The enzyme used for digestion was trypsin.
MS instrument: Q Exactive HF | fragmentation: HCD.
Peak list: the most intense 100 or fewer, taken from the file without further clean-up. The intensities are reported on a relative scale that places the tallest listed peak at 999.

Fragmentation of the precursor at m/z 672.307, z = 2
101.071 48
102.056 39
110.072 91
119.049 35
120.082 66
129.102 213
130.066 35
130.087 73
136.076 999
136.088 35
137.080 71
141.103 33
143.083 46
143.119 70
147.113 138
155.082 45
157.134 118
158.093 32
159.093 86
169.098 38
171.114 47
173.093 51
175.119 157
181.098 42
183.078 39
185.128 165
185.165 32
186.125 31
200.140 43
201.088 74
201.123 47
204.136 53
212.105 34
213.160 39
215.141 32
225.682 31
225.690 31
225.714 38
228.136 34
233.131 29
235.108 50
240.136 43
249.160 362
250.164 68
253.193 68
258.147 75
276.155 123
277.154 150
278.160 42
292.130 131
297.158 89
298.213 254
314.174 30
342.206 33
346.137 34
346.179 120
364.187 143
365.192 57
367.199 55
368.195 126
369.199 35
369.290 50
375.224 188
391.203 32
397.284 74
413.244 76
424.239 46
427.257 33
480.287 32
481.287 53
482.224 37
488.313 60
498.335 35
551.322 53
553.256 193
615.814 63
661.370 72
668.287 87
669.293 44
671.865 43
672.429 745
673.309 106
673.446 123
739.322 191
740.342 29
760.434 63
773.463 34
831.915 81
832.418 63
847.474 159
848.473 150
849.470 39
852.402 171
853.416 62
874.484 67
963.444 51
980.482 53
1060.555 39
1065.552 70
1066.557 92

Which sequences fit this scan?
EAYQLADAFC(cam)R
Match confidence: 0.99
Not ruled out: none

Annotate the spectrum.
101.07 (immonium Q), 102.06 (a1), 120.08 (immonium F), 136.08 (immonium Y), 137.08 (immonium Y isotope), 158.09 (y1-NH3), 173.09 (a2), 175.12 (y1), 183.08 (b2-H2O), 201.09 (b2), 346.14 (b3-H2O), 482.22 (y3), 553.26 (y4), 668.29 (y5), 669.29 (y5 isotope), 739.32 (y6), 852.40 (y7), 963.44 (y8-NH3), 980.48 (y8)
Probable co-eluting peptide: YLSMPAQAIGYK [z=2] - 147.11 (y1), 277.15 (b2), 364.19 (b3), 367.20 (y3), 480.29 (y4), 551.32 (y5), 847.47 (y8)